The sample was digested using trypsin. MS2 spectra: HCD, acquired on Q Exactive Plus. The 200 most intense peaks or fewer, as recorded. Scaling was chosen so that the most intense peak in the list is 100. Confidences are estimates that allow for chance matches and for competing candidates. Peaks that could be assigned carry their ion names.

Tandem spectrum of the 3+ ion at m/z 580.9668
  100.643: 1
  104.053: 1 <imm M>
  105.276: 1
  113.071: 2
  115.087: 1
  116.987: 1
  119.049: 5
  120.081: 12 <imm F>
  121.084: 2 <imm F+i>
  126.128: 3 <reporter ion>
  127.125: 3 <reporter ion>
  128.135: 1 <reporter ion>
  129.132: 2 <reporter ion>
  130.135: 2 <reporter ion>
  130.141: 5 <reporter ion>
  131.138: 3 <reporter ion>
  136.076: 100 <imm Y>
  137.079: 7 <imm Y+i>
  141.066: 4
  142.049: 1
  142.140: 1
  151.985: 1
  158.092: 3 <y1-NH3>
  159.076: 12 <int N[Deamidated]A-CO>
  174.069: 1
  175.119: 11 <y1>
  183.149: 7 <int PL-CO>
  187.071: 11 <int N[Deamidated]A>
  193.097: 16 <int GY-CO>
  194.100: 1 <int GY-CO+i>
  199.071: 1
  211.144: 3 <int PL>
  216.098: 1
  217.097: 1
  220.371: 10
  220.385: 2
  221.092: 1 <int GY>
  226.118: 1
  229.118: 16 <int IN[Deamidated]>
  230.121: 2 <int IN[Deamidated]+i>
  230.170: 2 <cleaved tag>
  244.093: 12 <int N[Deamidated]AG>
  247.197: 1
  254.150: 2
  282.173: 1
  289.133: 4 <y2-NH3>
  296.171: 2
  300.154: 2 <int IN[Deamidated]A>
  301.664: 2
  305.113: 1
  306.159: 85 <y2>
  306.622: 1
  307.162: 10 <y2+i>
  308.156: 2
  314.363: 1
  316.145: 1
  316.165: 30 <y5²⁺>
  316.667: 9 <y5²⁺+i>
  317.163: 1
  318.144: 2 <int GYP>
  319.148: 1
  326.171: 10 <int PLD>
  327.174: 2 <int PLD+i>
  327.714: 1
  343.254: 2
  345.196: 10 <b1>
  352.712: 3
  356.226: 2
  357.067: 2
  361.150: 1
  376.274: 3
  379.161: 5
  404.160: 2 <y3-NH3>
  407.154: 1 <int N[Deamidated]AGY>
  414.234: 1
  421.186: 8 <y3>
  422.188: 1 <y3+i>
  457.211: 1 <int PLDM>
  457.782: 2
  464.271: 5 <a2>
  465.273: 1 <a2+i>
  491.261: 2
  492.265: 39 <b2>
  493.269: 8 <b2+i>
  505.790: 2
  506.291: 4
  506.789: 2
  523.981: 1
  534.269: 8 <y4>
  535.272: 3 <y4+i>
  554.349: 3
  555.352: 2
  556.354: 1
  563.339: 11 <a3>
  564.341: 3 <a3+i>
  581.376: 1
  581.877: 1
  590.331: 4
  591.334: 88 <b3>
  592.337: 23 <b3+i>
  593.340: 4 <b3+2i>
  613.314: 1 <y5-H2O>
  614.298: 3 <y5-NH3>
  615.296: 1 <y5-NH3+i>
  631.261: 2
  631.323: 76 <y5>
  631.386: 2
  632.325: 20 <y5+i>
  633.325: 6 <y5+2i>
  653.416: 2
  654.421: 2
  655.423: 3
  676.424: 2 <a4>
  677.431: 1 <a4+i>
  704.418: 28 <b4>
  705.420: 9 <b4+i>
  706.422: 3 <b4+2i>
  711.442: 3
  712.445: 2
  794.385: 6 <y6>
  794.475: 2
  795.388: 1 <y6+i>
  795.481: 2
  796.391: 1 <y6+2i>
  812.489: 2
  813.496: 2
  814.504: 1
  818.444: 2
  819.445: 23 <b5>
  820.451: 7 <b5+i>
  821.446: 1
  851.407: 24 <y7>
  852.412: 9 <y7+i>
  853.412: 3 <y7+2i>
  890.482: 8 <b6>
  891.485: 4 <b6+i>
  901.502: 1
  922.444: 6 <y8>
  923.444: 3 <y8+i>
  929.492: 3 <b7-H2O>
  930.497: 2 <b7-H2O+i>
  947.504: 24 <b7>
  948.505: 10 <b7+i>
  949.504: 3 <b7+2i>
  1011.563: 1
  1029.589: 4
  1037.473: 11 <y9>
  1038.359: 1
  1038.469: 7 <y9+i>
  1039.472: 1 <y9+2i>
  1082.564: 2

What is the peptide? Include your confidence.
[TMT6plex]-DFVIN[Deamidated]AGYPLDMR (almost certain)